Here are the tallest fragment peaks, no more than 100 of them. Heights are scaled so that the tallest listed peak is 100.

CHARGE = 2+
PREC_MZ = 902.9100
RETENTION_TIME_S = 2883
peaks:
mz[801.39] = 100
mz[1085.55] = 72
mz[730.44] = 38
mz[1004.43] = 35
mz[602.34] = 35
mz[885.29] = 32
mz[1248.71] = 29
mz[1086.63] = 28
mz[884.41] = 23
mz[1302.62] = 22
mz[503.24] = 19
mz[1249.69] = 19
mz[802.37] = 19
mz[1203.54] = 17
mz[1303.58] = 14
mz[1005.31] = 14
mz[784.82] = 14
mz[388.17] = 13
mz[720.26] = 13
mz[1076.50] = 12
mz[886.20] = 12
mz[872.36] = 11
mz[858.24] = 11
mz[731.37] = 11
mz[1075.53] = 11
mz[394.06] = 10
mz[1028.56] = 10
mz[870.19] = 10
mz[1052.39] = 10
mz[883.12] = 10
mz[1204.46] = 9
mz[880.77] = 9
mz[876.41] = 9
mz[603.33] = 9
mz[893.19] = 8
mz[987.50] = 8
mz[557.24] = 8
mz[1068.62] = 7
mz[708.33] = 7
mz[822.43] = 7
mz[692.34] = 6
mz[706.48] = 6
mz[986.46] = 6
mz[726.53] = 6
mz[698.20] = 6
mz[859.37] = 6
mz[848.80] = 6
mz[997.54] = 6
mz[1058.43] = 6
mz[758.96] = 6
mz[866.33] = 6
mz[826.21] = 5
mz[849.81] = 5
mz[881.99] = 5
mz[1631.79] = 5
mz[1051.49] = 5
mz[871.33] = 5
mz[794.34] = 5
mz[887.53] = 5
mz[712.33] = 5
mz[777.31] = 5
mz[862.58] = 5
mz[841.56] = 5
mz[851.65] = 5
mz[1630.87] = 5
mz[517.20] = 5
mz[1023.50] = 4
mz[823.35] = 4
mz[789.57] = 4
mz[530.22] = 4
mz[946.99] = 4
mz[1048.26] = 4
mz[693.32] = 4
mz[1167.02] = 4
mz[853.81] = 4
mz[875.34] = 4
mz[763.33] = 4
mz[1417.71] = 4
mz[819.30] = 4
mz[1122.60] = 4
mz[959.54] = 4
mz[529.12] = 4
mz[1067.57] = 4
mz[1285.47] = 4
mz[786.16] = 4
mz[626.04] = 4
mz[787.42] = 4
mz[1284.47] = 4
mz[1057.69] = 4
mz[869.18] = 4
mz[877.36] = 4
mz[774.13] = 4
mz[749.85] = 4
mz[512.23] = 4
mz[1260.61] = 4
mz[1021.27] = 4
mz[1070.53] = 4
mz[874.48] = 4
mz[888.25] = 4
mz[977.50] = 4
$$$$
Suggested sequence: YDDYYGQVAQVDNVR
Assignment confidence: secure
Other candidates: none
Mods: none; Molecular formula: C79H113N21O28; Theoretical neutral mass: 1803.8064 Da; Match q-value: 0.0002; Stretches of unproven order: Y1-D3, Q7-V8, N13-V14
Interpreted peaks: 388.17 (y3 +NVR), 503.24 (y4 +D), 602.34 (y5 +V), 730.44 (y6 +Q), 801.39 (y7 +A), 1028.56 (y9 +QV), 1085.55 (y10 +G), 1248.71 (y11 +Y), 706.48 (y12++ +Y), 394.06 (b3 +YDD), 557.24 (b4 +Y), 720.26 (b5 +Y), 777.31 (b6 +G), 1004.43 (b8 +QV), 1075.53 (b9 +A), 1203.54 (b10 +Q), 1302.62 (b11 +V), 1417.71 (b12 +D), 1630.87 (b14 +NV), 712.33 (y6-H2O), 1067.57 (y10-H2O), 1068.62 (y10-NH3), 888.25 (b7-NH3), 986.46 (b8-H2O), 1058.43 (b9-NH3), 1285.47 (b11-NH3), 529.12 (a4), 692.34 (a5), 603.33 (y5 isotope), 731.37 (y6 isotope), 802.37 (y7 isotope), 1005.31 (b8 isotope), 1086.63 (y10 isotope), 1204.46 (b10 isotope), 1249.69 (y11 isotope), 1303.58 (b11 isotope), 1631.79 (b14 isotope)

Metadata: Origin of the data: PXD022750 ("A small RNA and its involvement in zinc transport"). The sample originates from Haloferax volcanii. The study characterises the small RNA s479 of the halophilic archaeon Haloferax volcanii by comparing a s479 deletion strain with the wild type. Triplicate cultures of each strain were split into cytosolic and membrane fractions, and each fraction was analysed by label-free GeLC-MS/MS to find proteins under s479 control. The peptides result from digestion with trypsin. Tandem mass spectra were obtained on LTQ Orbitrap Velos by means of CID fragmentation. The fragment scans are low resolution (about ±0.5 m/z).